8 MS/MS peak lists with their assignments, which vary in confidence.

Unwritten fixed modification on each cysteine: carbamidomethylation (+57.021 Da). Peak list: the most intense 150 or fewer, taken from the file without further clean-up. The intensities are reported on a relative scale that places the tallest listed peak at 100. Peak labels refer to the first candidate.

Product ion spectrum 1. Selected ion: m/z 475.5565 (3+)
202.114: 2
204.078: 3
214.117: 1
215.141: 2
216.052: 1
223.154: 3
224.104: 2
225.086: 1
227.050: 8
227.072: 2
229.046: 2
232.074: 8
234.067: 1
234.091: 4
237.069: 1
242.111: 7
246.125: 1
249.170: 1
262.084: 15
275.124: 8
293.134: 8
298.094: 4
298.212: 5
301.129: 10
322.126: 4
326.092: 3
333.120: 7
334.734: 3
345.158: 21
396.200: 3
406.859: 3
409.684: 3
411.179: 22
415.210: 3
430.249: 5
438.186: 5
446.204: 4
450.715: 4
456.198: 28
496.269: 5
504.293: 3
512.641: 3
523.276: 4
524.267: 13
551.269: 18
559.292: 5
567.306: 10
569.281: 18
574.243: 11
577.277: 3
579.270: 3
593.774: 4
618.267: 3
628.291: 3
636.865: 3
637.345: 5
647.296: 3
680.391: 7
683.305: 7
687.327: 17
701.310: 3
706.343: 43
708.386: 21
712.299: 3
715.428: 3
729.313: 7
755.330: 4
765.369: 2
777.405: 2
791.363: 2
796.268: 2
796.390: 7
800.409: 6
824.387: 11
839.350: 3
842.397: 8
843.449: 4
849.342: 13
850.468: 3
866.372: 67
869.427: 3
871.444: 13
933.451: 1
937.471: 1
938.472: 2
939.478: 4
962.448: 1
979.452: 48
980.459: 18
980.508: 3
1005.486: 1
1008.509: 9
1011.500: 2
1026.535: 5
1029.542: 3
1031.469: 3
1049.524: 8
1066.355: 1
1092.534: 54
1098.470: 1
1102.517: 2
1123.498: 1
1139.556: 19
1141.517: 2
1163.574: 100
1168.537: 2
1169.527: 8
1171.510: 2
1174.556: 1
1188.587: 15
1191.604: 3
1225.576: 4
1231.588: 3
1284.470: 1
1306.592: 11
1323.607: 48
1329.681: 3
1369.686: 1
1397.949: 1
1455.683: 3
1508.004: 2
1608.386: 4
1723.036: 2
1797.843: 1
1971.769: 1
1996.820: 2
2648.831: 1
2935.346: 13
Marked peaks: 1163.574 y9+ | 866.372 y6+ | 1092.534 y8+ | 979.452 y7+ | 1323.607 y10+ | 706.343 y5+ | 456.198 y3+ | 411.179 internal LCH | 345.158 internal CAI | 980.459 y7+ isotope | 551.269 y4-H2O+ | 569.281 y4+ | 262.084 b2+ | 574.243 internal CHIY | 301.129 internal YH | 293.134 y2+ | 232.074 internal CA | 275.124 y2-H2O+ | 333.120 b3+ | 298.212 internal AIL | 438.186 y3-H2O+ | 559.292 b5+ | 446.204 b4+ | 234.091 a2+ | 298.094 internal CH | 204.078 internal CA-CO | 701.310 b6-H2O+
Ranking: {"TCAILCHIYHH": "very strong"}
Calculated monoisotopic mass: 1423.6489 Da
Mass error: -0.9 ppm
Bonds covered: 9 of 10
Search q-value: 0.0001

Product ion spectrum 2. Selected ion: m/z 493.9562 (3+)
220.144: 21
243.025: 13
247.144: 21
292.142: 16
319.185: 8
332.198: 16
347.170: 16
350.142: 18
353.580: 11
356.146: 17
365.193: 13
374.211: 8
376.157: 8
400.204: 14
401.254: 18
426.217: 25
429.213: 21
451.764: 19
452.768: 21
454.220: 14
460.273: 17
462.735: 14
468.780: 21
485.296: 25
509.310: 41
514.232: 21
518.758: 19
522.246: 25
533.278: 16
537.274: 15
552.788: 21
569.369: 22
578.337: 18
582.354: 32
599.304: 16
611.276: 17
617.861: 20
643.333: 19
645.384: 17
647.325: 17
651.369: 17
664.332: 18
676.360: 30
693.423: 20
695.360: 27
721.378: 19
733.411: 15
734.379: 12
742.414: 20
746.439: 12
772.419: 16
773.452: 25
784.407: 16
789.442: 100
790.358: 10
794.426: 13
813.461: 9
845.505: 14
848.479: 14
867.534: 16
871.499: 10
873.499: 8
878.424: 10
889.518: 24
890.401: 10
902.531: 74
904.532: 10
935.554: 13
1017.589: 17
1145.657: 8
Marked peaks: 789.442 y7+ | 902.531 y8+ | 676.360 y6+ | 247.144 b2+ | 451.764 y8++ | 578.337 b5+ | 772.419 y7-NH3+ | 332.198 internal AFI | 1145.657 y10-NH3+
Ranking: {"VFAFILLDTANKK": "weak"}

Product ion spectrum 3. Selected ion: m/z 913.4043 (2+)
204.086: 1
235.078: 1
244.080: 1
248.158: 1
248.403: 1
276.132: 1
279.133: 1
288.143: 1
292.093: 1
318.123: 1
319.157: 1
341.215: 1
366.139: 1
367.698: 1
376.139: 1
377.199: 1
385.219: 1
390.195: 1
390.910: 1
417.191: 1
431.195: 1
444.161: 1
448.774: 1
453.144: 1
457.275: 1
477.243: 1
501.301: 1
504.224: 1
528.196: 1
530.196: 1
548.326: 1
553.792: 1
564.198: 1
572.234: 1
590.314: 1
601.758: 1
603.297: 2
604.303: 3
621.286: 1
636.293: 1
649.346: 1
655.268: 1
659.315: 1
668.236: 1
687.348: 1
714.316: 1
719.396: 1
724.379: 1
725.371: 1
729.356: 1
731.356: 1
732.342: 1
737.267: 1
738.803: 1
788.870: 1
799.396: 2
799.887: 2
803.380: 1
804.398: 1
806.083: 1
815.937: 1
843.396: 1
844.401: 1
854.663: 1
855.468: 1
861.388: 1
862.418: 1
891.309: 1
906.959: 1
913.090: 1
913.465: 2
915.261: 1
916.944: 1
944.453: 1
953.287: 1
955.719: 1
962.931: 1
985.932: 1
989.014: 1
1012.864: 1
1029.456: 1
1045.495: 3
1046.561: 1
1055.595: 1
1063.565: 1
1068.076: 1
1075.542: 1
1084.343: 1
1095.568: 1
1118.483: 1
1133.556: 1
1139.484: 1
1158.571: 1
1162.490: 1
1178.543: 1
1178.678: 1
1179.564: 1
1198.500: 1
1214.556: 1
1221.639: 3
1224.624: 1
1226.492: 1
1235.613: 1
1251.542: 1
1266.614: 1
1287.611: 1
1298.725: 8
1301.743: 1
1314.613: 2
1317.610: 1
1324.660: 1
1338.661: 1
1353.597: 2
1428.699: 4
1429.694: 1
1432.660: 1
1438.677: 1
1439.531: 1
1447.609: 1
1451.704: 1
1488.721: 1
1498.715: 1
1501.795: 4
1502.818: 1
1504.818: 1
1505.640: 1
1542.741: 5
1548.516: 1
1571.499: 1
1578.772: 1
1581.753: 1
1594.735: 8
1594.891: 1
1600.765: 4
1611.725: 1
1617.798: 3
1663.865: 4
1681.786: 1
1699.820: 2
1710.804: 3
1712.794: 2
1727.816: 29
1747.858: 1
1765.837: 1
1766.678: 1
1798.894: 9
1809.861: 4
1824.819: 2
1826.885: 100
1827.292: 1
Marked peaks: 1045.495 y8+ | 944.453 y7+ | 668.236 b5+ | 1158.571 y9+ | 729.356 y5+ | 861.388 y13-NH3++ | 843.396 y6+ | 1432.660 y11-H2O+ | 1287.611 y10+ | 1198.500 a10+ | 1226.492 b10+
Ranking: {"SQCYELTTNEYVYR": "weak"}

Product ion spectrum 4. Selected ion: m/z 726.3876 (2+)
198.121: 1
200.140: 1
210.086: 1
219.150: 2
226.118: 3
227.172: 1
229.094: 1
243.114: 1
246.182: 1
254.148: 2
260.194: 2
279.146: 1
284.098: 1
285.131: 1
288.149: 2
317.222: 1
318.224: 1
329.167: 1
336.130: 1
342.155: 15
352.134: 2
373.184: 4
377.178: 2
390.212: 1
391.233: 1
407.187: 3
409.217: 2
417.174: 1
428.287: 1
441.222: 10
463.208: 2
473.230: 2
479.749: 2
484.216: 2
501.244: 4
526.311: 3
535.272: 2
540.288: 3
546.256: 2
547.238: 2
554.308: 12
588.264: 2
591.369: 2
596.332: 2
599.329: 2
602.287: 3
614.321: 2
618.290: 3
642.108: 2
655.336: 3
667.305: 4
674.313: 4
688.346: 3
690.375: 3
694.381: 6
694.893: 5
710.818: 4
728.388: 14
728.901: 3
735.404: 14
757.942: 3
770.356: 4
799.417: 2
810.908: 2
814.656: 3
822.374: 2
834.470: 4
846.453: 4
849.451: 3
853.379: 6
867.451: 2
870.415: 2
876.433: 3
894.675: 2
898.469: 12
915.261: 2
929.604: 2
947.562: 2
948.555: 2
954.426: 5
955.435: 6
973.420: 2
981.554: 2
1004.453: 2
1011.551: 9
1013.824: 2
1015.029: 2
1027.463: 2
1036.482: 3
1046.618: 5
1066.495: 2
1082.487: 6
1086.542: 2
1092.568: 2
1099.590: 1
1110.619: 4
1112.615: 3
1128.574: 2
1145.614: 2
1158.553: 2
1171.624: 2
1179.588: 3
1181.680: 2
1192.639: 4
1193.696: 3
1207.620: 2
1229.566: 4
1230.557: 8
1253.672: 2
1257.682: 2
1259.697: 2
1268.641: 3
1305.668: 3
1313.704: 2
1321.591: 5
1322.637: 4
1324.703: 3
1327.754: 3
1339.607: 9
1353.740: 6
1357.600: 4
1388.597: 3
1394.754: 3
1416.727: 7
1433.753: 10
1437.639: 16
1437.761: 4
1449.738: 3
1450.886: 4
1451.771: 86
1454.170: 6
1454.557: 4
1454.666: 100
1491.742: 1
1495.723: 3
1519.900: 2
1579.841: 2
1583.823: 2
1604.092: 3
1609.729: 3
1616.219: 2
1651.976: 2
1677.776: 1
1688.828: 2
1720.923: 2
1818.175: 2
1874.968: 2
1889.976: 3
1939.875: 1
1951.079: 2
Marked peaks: 1451.771 prec+ | 342.155 b3+ | 735.404 y7+ | 898.469 y8+ | 554.308 b5+ | 441.222 b4+ | 1011.551 y9+ | 1046.618 y10-CH4SO+ | 834.470 y8-CH4SO+ | 1110.619 y10+ | 1305.668 b12+ | 1394.754 y12+ | 526.311 a5+ | 1193.696 y11-CH4SO+ | 260.194 y2+ | 1257.682 y11+ | 1128.574 b11-CH4SO+ | 1004.453 b9-H2O+
Ranking: {"GHFVLYGTM[Oxidation]LGIK": "strong"}
Calculated monoisotopic mass: 1450.7643 Da
Mass error: -2.5 ppm
Bonds covered: 8 of 12
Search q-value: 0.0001

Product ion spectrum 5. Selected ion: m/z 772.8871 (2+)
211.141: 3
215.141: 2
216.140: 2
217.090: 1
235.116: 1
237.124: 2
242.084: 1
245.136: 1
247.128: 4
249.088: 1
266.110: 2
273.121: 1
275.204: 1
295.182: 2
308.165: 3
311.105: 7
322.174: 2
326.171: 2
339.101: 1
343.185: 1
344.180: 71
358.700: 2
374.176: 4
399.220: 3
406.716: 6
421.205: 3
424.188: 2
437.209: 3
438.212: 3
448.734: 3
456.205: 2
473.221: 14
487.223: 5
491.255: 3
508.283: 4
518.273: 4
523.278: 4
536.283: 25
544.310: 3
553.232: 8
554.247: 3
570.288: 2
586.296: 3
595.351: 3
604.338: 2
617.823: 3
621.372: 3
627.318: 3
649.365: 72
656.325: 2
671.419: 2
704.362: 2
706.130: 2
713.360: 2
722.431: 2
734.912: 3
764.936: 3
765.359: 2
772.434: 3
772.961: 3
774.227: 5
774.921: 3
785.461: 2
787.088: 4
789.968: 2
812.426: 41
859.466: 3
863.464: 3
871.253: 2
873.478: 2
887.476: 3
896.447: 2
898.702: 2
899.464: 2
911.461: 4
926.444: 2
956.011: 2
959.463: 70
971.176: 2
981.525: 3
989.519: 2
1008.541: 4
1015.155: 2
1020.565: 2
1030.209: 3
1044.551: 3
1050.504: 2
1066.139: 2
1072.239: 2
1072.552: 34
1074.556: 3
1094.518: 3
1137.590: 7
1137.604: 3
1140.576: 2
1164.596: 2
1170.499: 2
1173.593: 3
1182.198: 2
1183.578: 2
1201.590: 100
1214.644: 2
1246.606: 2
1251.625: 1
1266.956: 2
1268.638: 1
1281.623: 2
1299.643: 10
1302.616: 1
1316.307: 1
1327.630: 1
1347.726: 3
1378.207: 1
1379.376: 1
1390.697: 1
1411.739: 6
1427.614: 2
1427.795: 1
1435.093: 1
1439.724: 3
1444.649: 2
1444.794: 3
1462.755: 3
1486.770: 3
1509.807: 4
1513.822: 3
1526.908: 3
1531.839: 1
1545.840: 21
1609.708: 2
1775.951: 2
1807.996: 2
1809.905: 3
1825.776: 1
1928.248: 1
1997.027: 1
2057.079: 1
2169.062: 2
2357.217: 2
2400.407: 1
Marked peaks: 1201.590 b10+ | 649.365 b6+ | 344.180 y3+ | 959.463 b8+ | 812.426 b7+ | 1072.552 b9+ | 536.283 b5+ | 473.221 y4+ | 553.232 internal YM[Oxidation]IE | 1137.590 b10-CH4SO+ | 311.105 internal YM[Oxidation] | 406.716 b7++ | 1411.739 b12+ | 487.223 internal M[Oxidation]IEP | 508.283 a5+ | 1008.541 b9-CH4SO+ | 518.273 b5-H2O+ | 247.128 y2+ | 621.372 a6+ | 1044.551 a9+ | 399.220 internal GLEV | 437.209 b4+ | 1347.726 b12-CH4SO+ | 211.141 internal PI | 1173.593 a10+ | 424.188 internal IYM[Oxidation] | 1183.578 b10-H2O+ | 326.171 y3-H2O+
Ranking: {"HGLEVIYM[Oxidation]IEPID": "very strong"}
Calculated monoisotopic mass: 1543.7592 Da
Mass error: +0.3 ppm
Bonds covered: 9 of 12
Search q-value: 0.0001

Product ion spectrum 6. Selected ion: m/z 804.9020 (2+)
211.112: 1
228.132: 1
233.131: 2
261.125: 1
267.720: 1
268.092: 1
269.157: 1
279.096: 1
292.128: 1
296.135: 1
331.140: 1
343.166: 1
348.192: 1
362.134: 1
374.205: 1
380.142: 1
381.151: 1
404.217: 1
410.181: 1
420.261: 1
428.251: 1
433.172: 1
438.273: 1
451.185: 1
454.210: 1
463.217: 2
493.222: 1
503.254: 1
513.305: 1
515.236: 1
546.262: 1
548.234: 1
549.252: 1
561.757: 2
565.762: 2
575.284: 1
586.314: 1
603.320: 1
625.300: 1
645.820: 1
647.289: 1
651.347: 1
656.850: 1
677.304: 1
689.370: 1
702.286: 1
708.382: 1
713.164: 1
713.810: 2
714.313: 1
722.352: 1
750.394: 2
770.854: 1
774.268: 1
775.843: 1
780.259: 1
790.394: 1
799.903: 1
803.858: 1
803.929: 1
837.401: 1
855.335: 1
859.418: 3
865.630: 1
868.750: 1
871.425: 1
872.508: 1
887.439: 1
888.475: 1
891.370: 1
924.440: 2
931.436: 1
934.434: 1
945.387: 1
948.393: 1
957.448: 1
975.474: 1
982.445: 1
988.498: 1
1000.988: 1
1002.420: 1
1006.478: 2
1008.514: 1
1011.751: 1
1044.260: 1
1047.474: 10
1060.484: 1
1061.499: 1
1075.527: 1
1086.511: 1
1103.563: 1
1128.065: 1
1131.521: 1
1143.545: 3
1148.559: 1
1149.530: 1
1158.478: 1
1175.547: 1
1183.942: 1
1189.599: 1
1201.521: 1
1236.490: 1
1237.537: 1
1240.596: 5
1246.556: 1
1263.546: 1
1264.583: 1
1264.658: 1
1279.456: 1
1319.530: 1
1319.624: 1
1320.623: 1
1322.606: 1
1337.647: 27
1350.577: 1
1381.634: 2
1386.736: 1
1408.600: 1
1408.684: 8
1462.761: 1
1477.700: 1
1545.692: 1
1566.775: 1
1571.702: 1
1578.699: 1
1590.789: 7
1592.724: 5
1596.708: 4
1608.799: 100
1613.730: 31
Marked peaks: 1608.799 prec+ | 1337.647 y11+ | 1408.684 y12+ | 1240.596 y10+ | 1143.545 y9+ | 859.418 y7+ | 1006.478 y8+ | 750.394 b7+ | 603.320 b6+ | 575.284 y5+ | 1319.624 y11-H2O+ | 887.439 b8+ | 722.352 y6+ | 1477.700 y13-H2O+ | 1320.623 y11-H2O+ isotope
Ranking: {"LSAPPHFHFGQTNR": "very strong"}
Calculated monoisotopic mass: 1607.7957 Da
Mass error: -3.9 ppm
Bonds covered: 8 of 13
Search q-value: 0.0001

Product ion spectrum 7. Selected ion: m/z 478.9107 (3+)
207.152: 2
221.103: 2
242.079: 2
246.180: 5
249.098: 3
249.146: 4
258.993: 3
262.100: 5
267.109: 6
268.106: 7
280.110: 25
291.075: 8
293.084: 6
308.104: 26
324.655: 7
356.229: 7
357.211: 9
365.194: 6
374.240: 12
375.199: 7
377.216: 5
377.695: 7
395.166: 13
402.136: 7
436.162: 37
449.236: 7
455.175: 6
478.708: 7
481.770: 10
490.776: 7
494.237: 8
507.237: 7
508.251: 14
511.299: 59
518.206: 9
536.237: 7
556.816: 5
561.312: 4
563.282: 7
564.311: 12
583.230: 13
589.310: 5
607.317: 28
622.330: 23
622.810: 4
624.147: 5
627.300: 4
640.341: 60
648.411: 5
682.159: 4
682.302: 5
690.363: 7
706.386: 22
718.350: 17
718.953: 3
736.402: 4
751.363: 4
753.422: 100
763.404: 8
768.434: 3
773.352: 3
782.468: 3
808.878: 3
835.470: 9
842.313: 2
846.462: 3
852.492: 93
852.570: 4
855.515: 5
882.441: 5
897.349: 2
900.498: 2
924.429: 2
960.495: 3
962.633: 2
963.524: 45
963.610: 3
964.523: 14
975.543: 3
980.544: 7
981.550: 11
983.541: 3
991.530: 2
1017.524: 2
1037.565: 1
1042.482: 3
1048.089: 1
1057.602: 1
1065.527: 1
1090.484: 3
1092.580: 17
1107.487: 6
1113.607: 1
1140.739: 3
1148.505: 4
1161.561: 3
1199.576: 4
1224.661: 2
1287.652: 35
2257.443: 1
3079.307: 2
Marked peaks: 753.422 y6+ | 852.492 y7+ | 640.341 y5+ | 511.299 y4+ | 963.524 y8-NH3+ | 436.162 internal CFQ | 1287.652 y10+ | 308.104 b2+ | 280.110 a2+ | 622.330 y5-H2O+ | 508.251 internal LEHQ | 964.523 y8-NH3+ isotope | 583.230 b4+ | 395.166 internal EHQ | 374.240 y3+ | 564.311 y9++ | 481.770 y8-H2O++ | 357.211 y3-NH3+ | 835.470 y7-NH3+ | 494.237 internal EHQV | 980.544 y8+ | 375.199 internal FQV | 490.776 y8++ | 356.229 y3-H2O+ | 365.194 internal HQV | 267.109 internal EH | 455.175 b3+ | 682.302 b5+ | 246.180 y2+ | 377.216 y6++ | 736.402 y6-NH3+ | 249.098 internal EH-H2O | 924.429 b7+
Ranking: {"FCFQVLEHQVK": "very strong"}
Calculated monoisotopic mass: 1433.7126 Da
Mass error: -1.6 ppm
Bonds covered: 9 of 10
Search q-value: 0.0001

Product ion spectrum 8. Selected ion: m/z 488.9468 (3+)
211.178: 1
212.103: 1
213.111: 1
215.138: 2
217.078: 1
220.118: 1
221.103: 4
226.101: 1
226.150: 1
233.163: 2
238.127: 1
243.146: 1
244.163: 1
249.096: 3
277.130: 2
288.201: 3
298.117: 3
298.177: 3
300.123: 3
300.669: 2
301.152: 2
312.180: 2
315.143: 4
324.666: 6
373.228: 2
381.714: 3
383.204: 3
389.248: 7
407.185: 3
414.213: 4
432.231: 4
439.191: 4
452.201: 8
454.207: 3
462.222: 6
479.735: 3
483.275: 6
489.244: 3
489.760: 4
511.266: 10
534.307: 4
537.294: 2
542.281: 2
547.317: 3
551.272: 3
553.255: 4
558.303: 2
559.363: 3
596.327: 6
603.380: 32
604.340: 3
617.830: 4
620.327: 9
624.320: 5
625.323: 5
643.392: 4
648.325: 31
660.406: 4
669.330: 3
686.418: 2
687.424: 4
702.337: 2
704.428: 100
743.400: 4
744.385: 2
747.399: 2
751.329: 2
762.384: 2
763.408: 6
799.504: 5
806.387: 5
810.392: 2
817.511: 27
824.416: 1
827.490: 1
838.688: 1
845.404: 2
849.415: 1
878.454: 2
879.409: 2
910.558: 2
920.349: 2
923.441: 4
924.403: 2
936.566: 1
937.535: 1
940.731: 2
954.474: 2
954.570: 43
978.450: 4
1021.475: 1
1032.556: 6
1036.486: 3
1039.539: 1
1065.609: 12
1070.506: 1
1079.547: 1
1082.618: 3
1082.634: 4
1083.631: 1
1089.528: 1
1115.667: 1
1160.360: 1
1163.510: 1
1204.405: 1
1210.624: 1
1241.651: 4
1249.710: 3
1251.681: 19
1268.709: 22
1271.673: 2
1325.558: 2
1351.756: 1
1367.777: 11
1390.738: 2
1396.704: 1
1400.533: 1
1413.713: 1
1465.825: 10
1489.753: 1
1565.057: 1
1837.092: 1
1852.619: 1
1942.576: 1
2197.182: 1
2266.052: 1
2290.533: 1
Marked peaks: 704.428 y6+ | 954.570 y8+ | 603.380 y5+ | 648.325 b5+ | 817.511 y7+ | 1268.709 y10+ | 1251.681 y10-NH3+ | 1065.609 y9-NH3+ | 1367.777 y11+ | 511.266 b4+ | 620.327 a5+ | 452.201 internal WQH | 389.248 y3+ | 324.666 b5++ | 483.275 prec-NH3+++ | 799.504 y7-H2O+ | 414.213 internal VWQ | 1082.634 y9+ | 315.143 internal WQ | 743.400 b6-H2O+ | 551.272 internal VWQH | 383.204 b3+ | 288.201 y2+ | 686.418 y6-H2O+ | 744.385 b6-NH3+ | 215.138 internal IT | 936.566 y8-H2O+ | 937.535 y8-NH3+ | 1083.631 y9+ isotope
Ranking: {"PVWQHITLTTLR": "very strong"}
Calculated monoisotopic mass: 1463.8249 Da
Mass error: -4.3 ppm
Bonds covered: 9 of 11
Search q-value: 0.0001

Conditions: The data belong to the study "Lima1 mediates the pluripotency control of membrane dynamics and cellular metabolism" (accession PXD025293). The sample under study is from Mus musculus. The digestion used trypsin. Instrument used: timsTOF Pro. These are deconvoluted peaks, so an ion of higher charge, the precursor included, can appear at its 1+ m/z.